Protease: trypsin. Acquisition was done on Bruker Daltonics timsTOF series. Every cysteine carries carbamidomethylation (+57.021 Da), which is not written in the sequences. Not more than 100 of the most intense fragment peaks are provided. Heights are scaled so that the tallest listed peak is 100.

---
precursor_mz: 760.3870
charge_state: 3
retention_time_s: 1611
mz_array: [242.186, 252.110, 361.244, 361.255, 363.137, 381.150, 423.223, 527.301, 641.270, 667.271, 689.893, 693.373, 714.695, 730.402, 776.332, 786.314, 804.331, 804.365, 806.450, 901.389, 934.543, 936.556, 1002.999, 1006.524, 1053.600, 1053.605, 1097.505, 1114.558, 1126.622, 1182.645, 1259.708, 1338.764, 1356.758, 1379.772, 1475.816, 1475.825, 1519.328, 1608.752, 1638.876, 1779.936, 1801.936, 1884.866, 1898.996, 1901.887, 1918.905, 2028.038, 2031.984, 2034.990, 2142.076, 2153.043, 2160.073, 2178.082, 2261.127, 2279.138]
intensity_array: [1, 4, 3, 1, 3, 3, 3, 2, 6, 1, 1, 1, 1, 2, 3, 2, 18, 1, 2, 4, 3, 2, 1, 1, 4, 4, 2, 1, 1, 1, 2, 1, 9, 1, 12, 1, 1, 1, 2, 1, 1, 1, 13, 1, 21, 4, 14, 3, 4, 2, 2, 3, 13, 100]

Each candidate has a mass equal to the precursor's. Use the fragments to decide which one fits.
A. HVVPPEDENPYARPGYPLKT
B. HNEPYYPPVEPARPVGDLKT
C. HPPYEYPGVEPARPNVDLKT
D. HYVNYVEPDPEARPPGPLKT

B.

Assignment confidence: 99%
Peak identities:
252.11 b2
361.24 y3
363.14 b3-H2O
381.15 b3
423.22 internal-PPVE
527.30 y10²⁺
641.27 b5
689.89 y13²⁺
714.70 y19³⁺
776.33 a6
786.31 b6-H2O
804.33 b6
901.39 b7
1053.61 y10
1097.51 b9
1182.65 y11
1475.83 y14
1638.88 y15
1801.94 y16
1899.00 y17
1901.89 b17-NH3
1918.91 b17
2028.04 y18
2031.98 b18
2142.08 y19
2160.07 b19
2279.14 p